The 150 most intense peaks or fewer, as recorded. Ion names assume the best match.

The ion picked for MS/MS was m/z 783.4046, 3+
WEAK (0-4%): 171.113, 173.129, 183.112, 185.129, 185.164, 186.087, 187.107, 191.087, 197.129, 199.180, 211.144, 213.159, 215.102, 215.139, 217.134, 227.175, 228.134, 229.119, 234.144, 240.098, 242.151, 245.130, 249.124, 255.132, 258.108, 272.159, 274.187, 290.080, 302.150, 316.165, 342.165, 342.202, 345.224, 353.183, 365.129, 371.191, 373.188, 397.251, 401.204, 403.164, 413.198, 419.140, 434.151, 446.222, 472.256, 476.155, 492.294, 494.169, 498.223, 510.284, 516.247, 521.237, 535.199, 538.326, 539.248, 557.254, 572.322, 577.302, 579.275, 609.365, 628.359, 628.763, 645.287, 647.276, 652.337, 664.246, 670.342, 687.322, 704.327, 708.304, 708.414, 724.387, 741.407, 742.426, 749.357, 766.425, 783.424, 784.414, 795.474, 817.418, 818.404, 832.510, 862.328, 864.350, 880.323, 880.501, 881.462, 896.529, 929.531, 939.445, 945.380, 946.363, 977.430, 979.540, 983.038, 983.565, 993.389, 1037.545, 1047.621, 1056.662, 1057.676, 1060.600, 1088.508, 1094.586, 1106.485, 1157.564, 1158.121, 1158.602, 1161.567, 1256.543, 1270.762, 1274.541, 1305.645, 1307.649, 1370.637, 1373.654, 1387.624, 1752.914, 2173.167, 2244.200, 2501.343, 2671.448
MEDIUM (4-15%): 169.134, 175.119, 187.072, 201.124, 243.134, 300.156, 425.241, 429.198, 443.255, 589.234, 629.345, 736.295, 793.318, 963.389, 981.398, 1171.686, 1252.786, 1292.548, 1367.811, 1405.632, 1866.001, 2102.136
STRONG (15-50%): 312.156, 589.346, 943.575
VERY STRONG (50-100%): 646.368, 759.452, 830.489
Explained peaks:
  175.119 y1
  274.187 y2
  345.224 y3
  492.294 y4
  589.346 y5
  646.368 y6
  759.452 y7
  830.489 y8
  943.575 y9
  1056.662 y10
  1171.686 y11
  1270.762 y12
  1367.811 y13
  187.072 b2
  300.156 b3
  429.198 b4
  589.234 b5
  736.295 b6
  793.318 b7
  981.398 b9
  1292.548 b12
  1405.632 b13
  572.322 y5-NH3
  629.345 y6-NH3
  742.426 y7-NH3
  963.389 b9-H2O
  1274.541 b12-H2O
  1387.624 b13-H2O
  272.159 a3
  401.204 a4
  708.304 a6
  169.134 internal PV-CO
  171.113 internal IG
  185.129 internal AL
  187.107 internal VD-CO
  197.129 internal PV
  199.180 internal LL-CO
  201.124 internal DL-CO
  215.102 internal VD
  215.139 internal LE-CO
  217.134 internal PF-CO
  227.175 internal LL
  229.119 internal DL
  242.151 internal AIG
  243.134 internal LE
  245.130 internal PF
  290.080 internal EC[Carbamidomethyl]
  302.150 internal GPF
  312.156 internal PVD
  316.165 internal PFA
  342.202 internal DLL
  365.129 internal C[Carbamidomethyl]FG
  373.188 internal GPFA
  403.164 internal LEC[Carbamidomethyl]
  425.241 internal PVDL
  494.169 internal EC[Carbamidomethyl]FG
  538.326 internal PVDLL
  609.365 internal PVDLLA
Plausible peptides:
1. DALEC[Carbamidomethyl]FGSTPVDLLAIGPFAVR (99%)
Mods: carbamidomethylation on C5
Chemical formula: C106H166N26O32S
Calculated monoisotopic mass: 2347.1882 Da
Precursor error: +1.6 ppm
Matched intensity: 77%
Bonds covered: 19 of 21
From protein: Decarbamoylnovobiocin carbamoyltransferase (novN, A0ABY3YVV6)
Observed mass: 2347.192 Da
Residues whose order the peaks leave open: D1-A2, S8-T9

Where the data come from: Source species: Streptomyces rimosus subsp. rimosus. Conditions of this sample: material: cells. The protease used was trypsin. MS/MS acquired on Q Exactive HF. Processing: isotope clusters collapsed and converted to charge 1; other peaks left as measured.